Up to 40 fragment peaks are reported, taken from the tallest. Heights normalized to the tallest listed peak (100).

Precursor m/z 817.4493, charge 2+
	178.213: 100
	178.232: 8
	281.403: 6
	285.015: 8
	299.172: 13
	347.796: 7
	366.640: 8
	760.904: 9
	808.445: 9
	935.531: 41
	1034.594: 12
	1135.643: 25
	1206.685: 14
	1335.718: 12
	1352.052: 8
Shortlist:
1. LGQEATVGK(+114.04)ATGFLK [85%]
2. other [15%]
Molecular formula: C72H120N20O23
Calculated monoisotopic mass: 1632.8835 Da
Error: +0.3 ppm
Explained intensity: 48%
Organism: Homo sapiens
Precursor neutral mass: 1632.884 Da
Residues the ladder does not order: G2-Q3, G8-K15
Assigned peaks: y8 (935.531) | y9 (1034.594) | y10 (1135.643) | y11 (1206.685) | y12 (1335.718) | y14(2+) (760.904) | b3 (299.172) | p-H2O(2+) (808.445)

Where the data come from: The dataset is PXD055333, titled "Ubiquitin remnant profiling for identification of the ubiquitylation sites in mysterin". Organism(s): Homo sapiens. Recorded for this sample: strain: HEK293T; material: cells; genotype: mysterin RZ finger mutant (H4509A) overexpression; extract: K-ε-GG ubiquitin remnant peptide enrichment. The digesting enzyme was trypsin. MS instrument: Orbitrap Fusion Lumos | fragmentation: HCD.